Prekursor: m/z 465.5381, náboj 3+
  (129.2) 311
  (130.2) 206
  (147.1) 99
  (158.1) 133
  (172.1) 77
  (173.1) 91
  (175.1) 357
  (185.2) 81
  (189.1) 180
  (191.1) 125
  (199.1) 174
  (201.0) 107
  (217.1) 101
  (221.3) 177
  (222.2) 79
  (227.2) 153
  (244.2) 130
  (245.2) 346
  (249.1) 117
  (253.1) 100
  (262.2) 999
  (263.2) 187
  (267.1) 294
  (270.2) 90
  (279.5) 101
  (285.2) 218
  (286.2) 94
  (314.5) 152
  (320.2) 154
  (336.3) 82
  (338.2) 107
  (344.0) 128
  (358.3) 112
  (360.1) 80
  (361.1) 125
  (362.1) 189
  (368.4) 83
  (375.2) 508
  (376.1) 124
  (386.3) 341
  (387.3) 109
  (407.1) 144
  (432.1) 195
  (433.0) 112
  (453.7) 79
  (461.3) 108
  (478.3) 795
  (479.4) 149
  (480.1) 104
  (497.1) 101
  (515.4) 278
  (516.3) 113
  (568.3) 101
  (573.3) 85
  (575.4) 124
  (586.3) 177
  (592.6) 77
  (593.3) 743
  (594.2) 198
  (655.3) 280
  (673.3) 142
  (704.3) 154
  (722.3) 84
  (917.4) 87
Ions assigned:
y(1) +R 175.1
y(2) +S 262.2
y(3) +I 375.2
y(4) +C 478.3
y(5) +D 593.3
y(6) +E 722.3
b(2) +TF 249.1
b(3) +H 386.3
b(4) +E 515.4
b(5) +A 586.3
b(6) +S 673.3
b(8) +ED 917.4
y(1)-NH3 158.1
y(2)-H2O 244.2
b(6)-H2O 655.3
a(3) or y(3)-NH3 358.3
y(3) 13C 376.1
b(3) 13C 387.3
y(4) 13C 479.4
b(4) 13C 516.3
y(5) 13C 594.2
Call: TFHEASEDCISR, very high, 99%
Mods: none
Molecular formula: C57H87N17O22S
Theoretical neutral mass: 1393.5932 Da
Mass error: -0.5 ppm
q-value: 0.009
Taxon: Homo sapiens

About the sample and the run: Sample source (organism): Homo sapiens. Proteins were subjected to digestion with trypsin. Note that the instrument was Orbitrap Fusion. The fragment scans are low resolution (about ±0.5 m/z).